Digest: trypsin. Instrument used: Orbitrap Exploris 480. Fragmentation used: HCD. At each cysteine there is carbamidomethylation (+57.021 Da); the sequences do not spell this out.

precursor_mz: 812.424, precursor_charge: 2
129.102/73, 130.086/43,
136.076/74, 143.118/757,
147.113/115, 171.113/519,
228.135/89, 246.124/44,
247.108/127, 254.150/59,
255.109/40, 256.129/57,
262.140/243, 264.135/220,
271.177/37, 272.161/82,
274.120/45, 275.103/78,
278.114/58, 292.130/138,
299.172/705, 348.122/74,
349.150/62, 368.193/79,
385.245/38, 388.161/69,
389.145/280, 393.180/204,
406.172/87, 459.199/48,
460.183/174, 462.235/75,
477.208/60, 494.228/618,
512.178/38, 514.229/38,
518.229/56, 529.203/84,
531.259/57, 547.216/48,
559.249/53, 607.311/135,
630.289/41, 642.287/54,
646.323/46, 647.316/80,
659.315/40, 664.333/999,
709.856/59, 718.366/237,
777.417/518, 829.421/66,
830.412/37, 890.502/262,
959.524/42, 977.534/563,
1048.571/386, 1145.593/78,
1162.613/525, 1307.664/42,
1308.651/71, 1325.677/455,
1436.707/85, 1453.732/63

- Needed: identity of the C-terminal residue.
  That is lysine (K).

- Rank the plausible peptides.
  AVQYNASLIGLTMDK
Probability correct: 99%

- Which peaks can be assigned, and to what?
  147.113 y1, 262.140 y2, 393.180 y3, 494.228 y4, 607.311 y5, 664.333 y6, 777.417 y7, 890.502 y8, 977.534 y9, 1048.571 y10, 1162.613 y11, 1325.677 y12, 1453.732 y13, 171.113 b2, 299.172 b3, 462.235 b4, 647.316 b6, 129.102 y1-H2O, 130.086 y1-NH3, 646.323 y6-H2O, 959.524 y9-H2O, 1145.593 y11-NH3, 1307.664 y12-H2O, 1308.651 y12-NH3, 1436.707 y13-NH3, 718.366 y13-H2O²⁺, 559.249 b5-NH3, 630.289 b6-NH3, 829.421 b8-H2O, 830.412 b8-NH3, 143.118 a2, 271.177 a3, 228.135 internal-VQ, 254.150 internal-ASL-H2O, 264.135 internal-QY-CO, 272.161 internal-ASL, 278.114 internal-YN, 292.130 internal-QY, 348.122 internal-TMD, 349.150 internal-YNA, 385.245 internal-ASLI, 406.172 internal-QYN, 477.208 internal-QYNA, 136.076 Imm-Y

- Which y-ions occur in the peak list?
  y1, y2, y3, y4, y5, y6, y7, y8, y9, y10, y11, y12 and y13.

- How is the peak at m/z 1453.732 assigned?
  That peak, m/z 1453.732, is y13: the last 13 residues (QYNASLIGLTMDK), charge 1+.

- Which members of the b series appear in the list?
  b2, b3, b4 and b6.

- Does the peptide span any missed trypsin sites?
  It has none.